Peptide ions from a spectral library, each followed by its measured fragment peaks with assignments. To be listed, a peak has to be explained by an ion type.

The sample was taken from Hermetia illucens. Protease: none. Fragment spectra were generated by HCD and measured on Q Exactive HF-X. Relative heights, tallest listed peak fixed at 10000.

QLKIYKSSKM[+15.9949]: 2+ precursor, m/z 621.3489
m/z:86.097 | ab:4837 | id:immonium L/I / m/z:101.072 | ab:3034 | id:a1 / m/z:136.076 | ab:2328 | id:immonium Y / m/z:166.053 | ab:8206 | id:y1 / m/z:214.156 | ab:7891 | id:a2 / m/z:224.140 | ab:7275 | id:b2-H2O
m/z:242.149 | ab:1973 | id:b2 / m/z:294.149 | ab:2149 | id:y2 / m/z:352.236 | ab:3046 | id:b3-H2O / m/z:431.260 | ab:1825 | id:b7²⁺ / m/z:465.321 | ab:1836 | id:b4-H2O / m/z:466.305 | ab:5456 | id:b4-NH3
m/z:468.212 | ab:3965 | id:y4 / m/z:500.777 | ab:1790 | id:y8²⁺ / m/z:529.822 | ab:4925 | id:b9-H2O²⁺ / m/z:596.309 | ab:3201 | id:y5 / m/z:612.350 | ab:9509 | id:precursor-H2O²⁺ / m/z:612.842 | ab:10000 | id:precursor-NH3²⁺
m/z:629.366 | ab:2249 | id:b5-NH3 / m/z:759.371 | ab:7745 | id:y6 / m/z:872.450 | ab:3855 | id:y7 / m/z:936.548 | ab:2426 | id:y8-CH4SO / m/z:1000.543 | ab:4289 | id:y8
P(correct): 99%

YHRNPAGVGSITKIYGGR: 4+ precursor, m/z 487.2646
m/z:136.076 | ab:7183 | id:immonium Y / m/z:169.096 | ab:911 | id:PA internal / m/z:175.119 | ab:1912 | id:y1 / m/z:201.124 | ab:3649 | id:SI internal / m/z:215.139 | ab:898 | id:IT internal / m/z:229.118 | ab:1696 | id:b3²⁺
m/z:230.150 | ab:2185 | id:TK internal / m/z:286.142 | ab:2425 | id:b4²⁺ / m/z:289.161 | ab:3236 | id:y3 / m/z:301.130 | ab:1554 | id:b2 / m/z:334.667 | ab:1236 | id:b5²⁺ / m/z:398.697 | ab:1028 | id:b7²⁺
m/z:435.194 | ab:926 | id:y4-NH3 / m/z:448.229 | ab:1089 | id:b8²⁺ / m/z:452.226 | ab:10000 | id:y4 / m/z:469.239 | ab:3773 | id:PAGVGS internal / m/z:476.743 | ab:1106 | id:b9²⁺ / m/z:511.254 | ab:1862 | id:b10-H2O²⁺
m/z:520.255 | ab:1612 | id:b10²⁺ / m/z:526.297 | ab:2002 | id:y10²⁺ / m/z:565.309 | ab:6491 | id:y5 / m/z:571.275 | ab:2609 | id:b4 / m/z:595.335 | ab:985 | id:y12-H2O²⁺ / m/z:604.340 | ab:1738 | id:y12²⁺
m/z:693.404 | ab:2600 | id:y6 / m/z:794.452 | ab:3680 | id:y7 / m/z:796.382 | ab:1842 | id:b7 / m/z:1051.575 | ab:916 | id:y10
P(correct): 99%

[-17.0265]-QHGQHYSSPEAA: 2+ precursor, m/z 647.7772
m/z:101.072 | ab:10000 | id:immonium Q / m/z:110.072 | ab:3781 | id:immonium H / m/z:136.076 | ab:2292 | id:immonium Y / m/z:161.092 | ab:8618 | id:y2 / m/z:221.104 | ab:2177 | id:a2 / m/z:249.098 | ab:3294 | id:b2
m/z:298.140 | ab:8618 | id:PEA internal / m/z:387.186 | ab:4589 | id:y4 / m/z:434.179 | ab:2601 | id:b4 / m/z:445.683 | ab:8126 | id:b8-H2O²⁺ / m/z:454.686 | ab:2956 | id:b8²⁺ / m/z:494.208 | ab:2791 | id:b9-H2O²⁺
m/z:543.243 | ab:2840 | id:y6-H2O / m/z:567.732 | ab:4624 | id:b10²⁺ / m/z:571.235 | ab:6422 | id:b5 / m/z:706.307 | ab:3128 | id:y7-H2O / m/z:734.298 | ab:6109 | id:b6 / m/z:803.323 | ab:3533 | id:b7-H2O
m/z:821.325 | ab:2616 | id:b7 / m/z:890.356 | ab:8748 | id:b8-H2O / m/z:908.362 | ab:5385 | id:b8 / m/z:1134.459 | ab:2275 | id:b10
P(correct): 99%

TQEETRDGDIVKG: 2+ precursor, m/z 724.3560
m/z:101.072 | ab:574 | id:immonium Q / m/z:187.108 | ab:2234 | id:y2-NH3 / m/z:204.135 | ab:10000 | id:y2 / m/z:212.104 | ab:446 | id:b2-H2O / m/z:230.114 | ab:3080 | id:b2 / m/z:303.204 | ab:1487 | id:y3
m/z:359.157 | ab:482 | id:b3 / m/z:416.288 | ab:676 | id:y4 / m/z:516.715 | ab:2157 | id:b9²⁺ / m/z:573.253 | ab:427 | id:b10²⁺ / m/z:860.376 | ab:860 | id:b7 / m/z:1032.425 | ab:8063 | id:b9
m/z:1089.551 | ab:635 | id:y10 / m/z:1145.511 | ab:4961 | id:b10 / m/z:1216.586 | ab:3144 | id:a11 / m/z:1244.577 | ab:6205 | id:b11
P(correct): 99%